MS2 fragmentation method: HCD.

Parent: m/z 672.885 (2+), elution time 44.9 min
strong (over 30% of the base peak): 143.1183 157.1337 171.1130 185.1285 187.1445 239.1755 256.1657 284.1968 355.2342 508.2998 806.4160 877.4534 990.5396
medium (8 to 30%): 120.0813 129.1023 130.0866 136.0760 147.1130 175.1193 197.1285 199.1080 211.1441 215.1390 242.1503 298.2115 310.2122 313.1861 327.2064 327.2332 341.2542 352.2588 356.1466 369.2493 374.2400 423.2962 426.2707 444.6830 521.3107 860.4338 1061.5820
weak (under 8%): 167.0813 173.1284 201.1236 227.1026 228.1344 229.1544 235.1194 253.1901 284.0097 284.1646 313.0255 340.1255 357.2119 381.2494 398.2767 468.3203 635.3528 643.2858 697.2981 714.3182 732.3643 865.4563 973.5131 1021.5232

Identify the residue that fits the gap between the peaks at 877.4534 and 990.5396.
The gap amounts to 113.0862; the matching residue is leucine or isoleucine (L/I) at residue mass 113.0841.

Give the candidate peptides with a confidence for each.
1. VALAIAGNNFNLK, probability 99%

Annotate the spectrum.
120.0813: immonium F | 129.1023: y1-H2O | 130.0866: y1-NH3 | 143.1183: a2 | 147.1130: y1 | 157.1337: int AL-CO | 171.1130: b2 | 185.1285: int AL | 228.1344: int NL | 242.1503: int IAG | 256.1657: int ALA | 284.1968: b3 | 298.2115: int LAI | 313.1861: int AIAG | 355.2342: b4 | 357.2119: y3-NH3 | 369.2493: int ALAI | 374.2400: y3 | 468.3203: b5 | 521.3107: y4 | 635.3528: y5 | 732.3643: y6-NH3 | 806.4160: y7 | 860.4338: y8-NH3 | 877.4534: y8 | 973.5131: y9-NH3 | 990.5396: y9 | 1061.5820: y10

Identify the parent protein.
Dedicator of cytokinesis protein 8 (DOCK8, Q8NF50), residues 1259 to 1271.

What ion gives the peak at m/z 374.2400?
You are looking at y3 at m/z 374.2400, which corresponds to the last 3 residues (NLK), charge 1+.

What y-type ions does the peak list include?
y1, y3, y4, y5, y7, y8, y9 and y10.

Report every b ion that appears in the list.
b2, b3, b4 and b5.